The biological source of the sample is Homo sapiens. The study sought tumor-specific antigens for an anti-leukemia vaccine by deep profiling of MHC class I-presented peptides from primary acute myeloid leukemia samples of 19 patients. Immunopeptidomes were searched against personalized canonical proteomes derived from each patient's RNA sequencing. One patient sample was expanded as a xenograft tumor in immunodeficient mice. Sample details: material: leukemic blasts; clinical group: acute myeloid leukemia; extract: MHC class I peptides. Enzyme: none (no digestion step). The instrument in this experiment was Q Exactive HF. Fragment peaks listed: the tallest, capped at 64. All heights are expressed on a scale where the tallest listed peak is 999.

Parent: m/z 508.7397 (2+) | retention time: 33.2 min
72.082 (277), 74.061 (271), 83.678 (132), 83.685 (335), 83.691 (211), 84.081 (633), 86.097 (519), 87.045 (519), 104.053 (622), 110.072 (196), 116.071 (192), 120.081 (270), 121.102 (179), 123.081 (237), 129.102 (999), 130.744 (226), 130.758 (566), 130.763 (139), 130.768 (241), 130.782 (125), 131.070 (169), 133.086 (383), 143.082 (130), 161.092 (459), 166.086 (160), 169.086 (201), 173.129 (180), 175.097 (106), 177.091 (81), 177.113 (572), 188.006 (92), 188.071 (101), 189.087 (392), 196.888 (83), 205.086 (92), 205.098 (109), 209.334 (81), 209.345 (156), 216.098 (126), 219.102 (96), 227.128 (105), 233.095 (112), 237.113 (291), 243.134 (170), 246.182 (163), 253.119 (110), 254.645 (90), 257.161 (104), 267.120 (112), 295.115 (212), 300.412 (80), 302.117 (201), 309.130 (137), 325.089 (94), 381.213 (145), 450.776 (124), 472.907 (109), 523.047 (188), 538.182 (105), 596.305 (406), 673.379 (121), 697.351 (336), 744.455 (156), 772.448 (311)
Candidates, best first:
1) TSMTSQKSF, probability 0.99
Modifications: none
Elemental formula: C42H69N11O16S
Bonds covered: 6 of 8
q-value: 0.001
From protein: Transforming acidic coiled-coil-containing protein 1 (TACC1, O75410)
Organism: Homo sapiens
Measured neutral mass: 1015.465 Da
Order not shown by the fragments: T1-S2, S5-Q6
Fragment matches:
74.061  a1
84.081  K-NH3 immonium
104.053  M immonium
120.081  F immonium
161.092  a2
166.086  y1
189.087  b2
253.119  y2
302.117  b3-H2O
381.213  y3
596.305  y5
697.351  y6